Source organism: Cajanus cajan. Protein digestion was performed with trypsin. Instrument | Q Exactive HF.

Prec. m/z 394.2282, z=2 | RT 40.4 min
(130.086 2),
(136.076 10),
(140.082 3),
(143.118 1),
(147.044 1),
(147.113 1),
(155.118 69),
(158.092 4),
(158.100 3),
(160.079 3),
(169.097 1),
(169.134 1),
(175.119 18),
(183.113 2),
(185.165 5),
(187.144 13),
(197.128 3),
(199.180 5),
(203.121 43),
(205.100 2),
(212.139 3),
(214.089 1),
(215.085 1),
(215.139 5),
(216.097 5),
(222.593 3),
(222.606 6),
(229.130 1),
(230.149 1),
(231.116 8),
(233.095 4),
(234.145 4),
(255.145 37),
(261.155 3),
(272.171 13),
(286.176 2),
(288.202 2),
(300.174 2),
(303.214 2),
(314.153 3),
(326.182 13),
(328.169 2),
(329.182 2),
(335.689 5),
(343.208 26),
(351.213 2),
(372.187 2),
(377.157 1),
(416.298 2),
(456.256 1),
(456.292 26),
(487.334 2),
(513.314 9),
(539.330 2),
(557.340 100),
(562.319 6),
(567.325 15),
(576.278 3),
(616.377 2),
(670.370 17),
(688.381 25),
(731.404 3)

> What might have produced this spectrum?
- VMTIAPR 99%

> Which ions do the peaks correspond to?
  175.119 y1
  272.171 y2
  343.208 y3
  456.292 y4
  557.340 y5
  688.381 y6
  231.116 b2
  158.092 y1-NH3
  255.145 y2-NH3
  326.182 y3-NH3
  539.330 y5-H2O
  670.370 y6-H2O
  335.689 y6-H2O^2
  314.153 b3-H2O
  203.121 a2
  169.097 int. AP
  187.144 int. TI-CO
  197.128 int. TI-H2O
  205.100 int. MT-CO
  215.085 int. MT-H2O
  215.139 int. TI
  233.095 int. MT
  286.176 int. TIA
Looks chimeric with: YGDEQHLDEALKR (4+, m/z 394.20): y2 303.214, y3 416.298, y4 487.334, y5 616.377, y6 731.404